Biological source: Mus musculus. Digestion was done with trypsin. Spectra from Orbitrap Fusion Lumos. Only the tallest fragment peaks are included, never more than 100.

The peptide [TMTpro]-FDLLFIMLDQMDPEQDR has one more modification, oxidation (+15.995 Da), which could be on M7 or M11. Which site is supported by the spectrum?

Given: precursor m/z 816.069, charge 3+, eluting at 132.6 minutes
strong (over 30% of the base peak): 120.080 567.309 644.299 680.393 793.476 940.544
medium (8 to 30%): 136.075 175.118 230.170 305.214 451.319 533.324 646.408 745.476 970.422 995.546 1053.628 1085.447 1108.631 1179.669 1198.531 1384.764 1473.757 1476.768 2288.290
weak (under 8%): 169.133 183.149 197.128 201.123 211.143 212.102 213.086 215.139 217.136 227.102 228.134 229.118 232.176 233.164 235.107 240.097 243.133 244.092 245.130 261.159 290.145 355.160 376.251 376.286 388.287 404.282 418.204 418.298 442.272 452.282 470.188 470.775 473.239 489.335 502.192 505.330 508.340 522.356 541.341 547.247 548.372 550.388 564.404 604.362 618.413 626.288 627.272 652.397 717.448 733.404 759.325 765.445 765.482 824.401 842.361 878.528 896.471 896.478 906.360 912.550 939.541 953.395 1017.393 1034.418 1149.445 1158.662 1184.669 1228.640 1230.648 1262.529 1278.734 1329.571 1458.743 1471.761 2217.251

y8 at 1034.418, y9 at 1149.445 and b7 at 1184.669 can be explained by M11 but not by M7. Site assignment: M11 ([TMTpro]-FDLLFIMLDQM[Oxidation]DPEQDR).

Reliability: firm
Peak assignments:
120.080 → immonium F
175.118 → y1
201.123 → internal-DL-CO
213.086 → internal-DP
217.136 → internal-IM-CO
227.102 → internal-PE
229.118 → internal-DL
233.164 → internal-LF-CO
244.092 → internal-DQ
245.130 → internal-IM
261.159 → internal-LF
290.145 → y2
305.214 → tag ion
355.160 → internal-PEQ
418.204 → y3
452.282 → b1
470.188 → internal-DPEQ
473.239 → internal-IMLD
547.247 → y4
567.309 → b2
626.288 → y5-H2O
627.272 → y5-NH3
644.299 → y5
652.397 → a3
680.393 → b3
759.325 → y6
765.482 → a4
793.476 → b4
842.361 → y7-CH4SO
906.360 → y7
912.550 → a5
940.544 → b5
970.422 → y8-CH4SO
1017.393 → y8-NH3
1034.418 → y8
1053.628 → b6
1085.447 → y9-CH4SO
1149.445 → y9
1184.669 → b7
1198.531 → y10-CH4SO
1262.529 → y10
1329.571 → y11-CH4SO